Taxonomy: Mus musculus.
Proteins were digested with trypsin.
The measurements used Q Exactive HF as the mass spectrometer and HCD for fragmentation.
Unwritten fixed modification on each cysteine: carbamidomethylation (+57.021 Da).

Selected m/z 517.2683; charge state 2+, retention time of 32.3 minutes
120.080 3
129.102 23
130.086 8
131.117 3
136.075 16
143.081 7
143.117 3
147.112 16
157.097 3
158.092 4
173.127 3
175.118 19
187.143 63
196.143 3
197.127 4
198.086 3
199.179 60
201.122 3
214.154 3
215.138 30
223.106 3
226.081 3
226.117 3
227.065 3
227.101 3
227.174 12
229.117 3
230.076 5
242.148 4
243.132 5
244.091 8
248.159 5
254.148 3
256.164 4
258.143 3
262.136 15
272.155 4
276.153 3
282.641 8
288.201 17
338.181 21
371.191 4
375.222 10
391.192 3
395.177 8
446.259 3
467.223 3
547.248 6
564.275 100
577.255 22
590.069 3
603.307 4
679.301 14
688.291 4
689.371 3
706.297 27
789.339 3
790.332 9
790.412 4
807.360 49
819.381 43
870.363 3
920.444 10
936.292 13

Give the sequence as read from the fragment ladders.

The precursor appears at m/z 517.2683 with charge 2+; its neutral mass is 1032.522 Da.

y ions in order from the C-terminus, measured from water plus a proton (19.018):
y1 175.118: +156.100 = R
y2 338.181: +163.063 = Y
y3 467.223: +129.042 = E
y4 564.275: +97.052 = P
y5 679.301: +115.026 = D
y6 807.360: +128.059 = Q
y7 920.444: +113.084 = L/I
Intact peptide (MH+) less the final y ion: 113.09 = L/I

matched_peptide = IIQDPEYR; calculated_mass = 1032.524 Da. The mass differences alone cannot distinguish L from I.

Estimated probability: 0.99
Ion assignments: y_1 175.118; y_2 338.181; y_3 467.223; y_4 564.275; y_4^2 282.641; y_5 679.301; y_6 807.360; y_7 920.444; b_2 227.174; y_1-NH3 158.092; y_4-NH3 547.248; y_6-NH3 790.332; y_6-H2O^2 395.177; a_2 199.179; internal-IQ-CO 214.154; internal-PE 227.101; internal-IQ 242.148; internal-QD 244.091; imm Y 136.075